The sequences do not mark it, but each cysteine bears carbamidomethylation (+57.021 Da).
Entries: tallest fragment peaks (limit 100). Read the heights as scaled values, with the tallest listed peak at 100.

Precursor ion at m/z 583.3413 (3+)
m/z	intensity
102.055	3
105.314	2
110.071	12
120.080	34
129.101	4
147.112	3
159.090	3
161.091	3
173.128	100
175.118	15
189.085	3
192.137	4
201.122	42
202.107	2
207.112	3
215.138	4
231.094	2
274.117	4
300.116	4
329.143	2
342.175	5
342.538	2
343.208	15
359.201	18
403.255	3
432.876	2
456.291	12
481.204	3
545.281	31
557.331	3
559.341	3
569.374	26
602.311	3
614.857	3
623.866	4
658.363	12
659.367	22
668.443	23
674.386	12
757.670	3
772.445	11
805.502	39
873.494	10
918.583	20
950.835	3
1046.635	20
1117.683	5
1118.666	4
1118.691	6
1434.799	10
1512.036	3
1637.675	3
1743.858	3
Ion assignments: {"Imm-E": 102.055, "Imm-W": 159.090, "y1": 175.118, "y5": 569.374, "y12^2+": 674.386, "y13": 1434.799}
Ranking:
1. LVTSGPWLEVPPIALR (highly likely, 90%)
Mods: none
Error: -0.7 ppm
Explained intensity: 12%
Backbone bonds with an ion: 4 of 15
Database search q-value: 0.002
Source protein: Tectonin beta-propeller repeat-containing protein 1 (TECPR1, Q7Z6L1)
Protein's organism: Homo sapiens
Order not fixed by the main ion series: L1-T3, G5-P11, P12-L15

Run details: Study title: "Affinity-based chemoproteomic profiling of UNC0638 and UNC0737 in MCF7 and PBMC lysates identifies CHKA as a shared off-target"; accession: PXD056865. Source species: Homo sapiens. Affinity-based chemoproteomics was used to find protein targets of the G9a/GLP inhibitor UNC0638 and its inactive control UNC0737. A biotinylated UNC0638 analogue on streptavidin beads enriched binders from MCF7 or PBMC lysates pre-incubated with DMSO, UNC0638 or UNC0737 as competitors. Recorded for this sample: strain: peripheral blood mononuclear cells; material: whole cell lysate; extract: affinity pull-down on immobilised UNC0965 (biotinylated UNC0638). Enzyme used for proteolysis: trypsin. Run on Q Exactive. Fragment peaks have been charge-reduced to 1+ wherever their charge could be determined.